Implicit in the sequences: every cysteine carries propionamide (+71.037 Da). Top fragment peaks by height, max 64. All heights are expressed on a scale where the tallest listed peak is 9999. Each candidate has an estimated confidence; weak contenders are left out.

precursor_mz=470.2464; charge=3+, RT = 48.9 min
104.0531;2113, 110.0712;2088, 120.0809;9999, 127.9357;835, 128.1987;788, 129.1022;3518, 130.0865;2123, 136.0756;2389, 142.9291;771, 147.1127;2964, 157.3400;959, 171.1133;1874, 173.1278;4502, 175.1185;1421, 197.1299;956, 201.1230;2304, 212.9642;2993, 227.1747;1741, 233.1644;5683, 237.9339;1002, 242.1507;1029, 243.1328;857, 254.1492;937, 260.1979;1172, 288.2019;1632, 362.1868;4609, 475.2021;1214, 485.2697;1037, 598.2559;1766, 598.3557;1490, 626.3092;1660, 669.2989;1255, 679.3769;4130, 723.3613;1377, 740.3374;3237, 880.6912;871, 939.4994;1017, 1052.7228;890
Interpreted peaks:
147.1127 y1
598.2559 y4
669.2989 y5
740.3374 y6
201.1230 b2
485.2697 b5
598.3557 b6
129.1022 y1-H2O
130.0865 y1-NH3
173.1278 a2
136.0756 immonium Y
Putative peptide: SLVANLAAANCYK (prob. 0.99)
Error: -0.5 ppm | Explained intensity: 33% | Bonds covered: 7 of 12 | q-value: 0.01 | Organism: Bos taurus | Neutral mass: 1407.717 Da | Order taken from the database: S1-L2, V3-N5, N10-Y12

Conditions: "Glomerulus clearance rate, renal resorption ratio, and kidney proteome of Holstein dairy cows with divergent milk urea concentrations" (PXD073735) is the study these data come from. The biological material was derived from Bos taurus. The peptides result from digestion with trypsin. These spectra were measured on Q Exactive HF.